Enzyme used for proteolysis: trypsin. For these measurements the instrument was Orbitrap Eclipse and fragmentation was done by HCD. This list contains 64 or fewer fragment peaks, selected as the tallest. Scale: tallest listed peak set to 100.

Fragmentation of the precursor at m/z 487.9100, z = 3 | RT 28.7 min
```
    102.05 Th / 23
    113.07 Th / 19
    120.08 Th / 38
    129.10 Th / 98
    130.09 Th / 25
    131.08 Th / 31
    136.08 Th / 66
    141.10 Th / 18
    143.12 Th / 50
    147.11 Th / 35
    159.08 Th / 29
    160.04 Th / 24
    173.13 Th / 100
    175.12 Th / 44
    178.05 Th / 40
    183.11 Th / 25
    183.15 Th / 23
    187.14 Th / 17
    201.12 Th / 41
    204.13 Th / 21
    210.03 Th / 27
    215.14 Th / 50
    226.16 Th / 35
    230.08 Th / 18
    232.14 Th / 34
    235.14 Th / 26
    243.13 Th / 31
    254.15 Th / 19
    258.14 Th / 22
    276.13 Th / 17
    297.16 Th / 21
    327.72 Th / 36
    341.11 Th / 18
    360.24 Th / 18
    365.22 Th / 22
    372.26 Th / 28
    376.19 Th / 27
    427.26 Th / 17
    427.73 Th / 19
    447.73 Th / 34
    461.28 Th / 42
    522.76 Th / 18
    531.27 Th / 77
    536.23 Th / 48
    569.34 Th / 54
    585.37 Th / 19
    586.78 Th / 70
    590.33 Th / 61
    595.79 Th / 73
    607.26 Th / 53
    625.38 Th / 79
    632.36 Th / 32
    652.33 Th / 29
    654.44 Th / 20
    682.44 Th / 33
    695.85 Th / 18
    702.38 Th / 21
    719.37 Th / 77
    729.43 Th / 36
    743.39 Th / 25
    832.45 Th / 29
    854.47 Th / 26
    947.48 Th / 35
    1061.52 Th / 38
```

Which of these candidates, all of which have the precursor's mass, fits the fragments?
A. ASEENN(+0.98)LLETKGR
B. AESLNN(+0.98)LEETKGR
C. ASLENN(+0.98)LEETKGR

C.

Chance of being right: 85%
Also possible: ASLEN(+0.98)NLEETKGR (10%)
Marked peaks (first sequence):
mz,ion
175.12,y1
232.14,y2
360.24,y3
461.28,y4
590.33,y5
719.37,y6
832.45,y7
947.48,y8
1061.52,y9
531.27,y9++
595.79,y10++
652.33,y11++
695.85,y12++
159.08,b2
522.76,y9-NH3++
586.78,y10-H2O++
254.15,b3-H2O
131.08,a2
102.05,imm E